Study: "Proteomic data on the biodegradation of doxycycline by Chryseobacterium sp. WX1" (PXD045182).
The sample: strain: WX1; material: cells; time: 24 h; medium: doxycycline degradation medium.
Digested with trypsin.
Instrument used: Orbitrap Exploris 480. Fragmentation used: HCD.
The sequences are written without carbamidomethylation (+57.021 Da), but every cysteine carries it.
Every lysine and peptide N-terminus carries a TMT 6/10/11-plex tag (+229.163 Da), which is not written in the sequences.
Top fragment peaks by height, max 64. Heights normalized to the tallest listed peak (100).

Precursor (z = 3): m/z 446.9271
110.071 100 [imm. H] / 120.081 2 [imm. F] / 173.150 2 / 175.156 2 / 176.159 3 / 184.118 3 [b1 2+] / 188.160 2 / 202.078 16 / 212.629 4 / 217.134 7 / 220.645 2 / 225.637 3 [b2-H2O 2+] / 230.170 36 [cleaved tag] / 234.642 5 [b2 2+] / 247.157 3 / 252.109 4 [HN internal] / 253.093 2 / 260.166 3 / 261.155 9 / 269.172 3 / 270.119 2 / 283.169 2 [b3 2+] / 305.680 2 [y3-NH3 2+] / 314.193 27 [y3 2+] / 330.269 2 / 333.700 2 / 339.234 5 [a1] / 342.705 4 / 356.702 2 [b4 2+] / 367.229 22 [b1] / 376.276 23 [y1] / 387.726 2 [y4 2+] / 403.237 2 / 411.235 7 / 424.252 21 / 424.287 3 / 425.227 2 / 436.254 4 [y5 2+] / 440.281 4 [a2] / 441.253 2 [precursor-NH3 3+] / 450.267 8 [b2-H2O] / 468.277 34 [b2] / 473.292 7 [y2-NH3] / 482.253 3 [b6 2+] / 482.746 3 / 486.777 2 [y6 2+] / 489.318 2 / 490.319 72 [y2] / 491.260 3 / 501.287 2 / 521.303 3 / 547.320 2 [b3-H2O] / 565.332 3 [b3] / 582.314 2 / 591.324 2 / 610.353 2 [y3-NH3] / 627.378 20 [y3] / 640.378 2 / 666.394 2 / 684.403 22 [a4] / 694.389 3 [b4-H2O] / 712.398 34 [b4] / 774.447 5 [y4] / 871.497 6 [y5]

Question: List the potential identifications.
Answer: HTPFHNK
Assignment confidence: very strong

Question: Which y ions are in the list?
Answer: y1, y2, y3, y4, y5 and y6.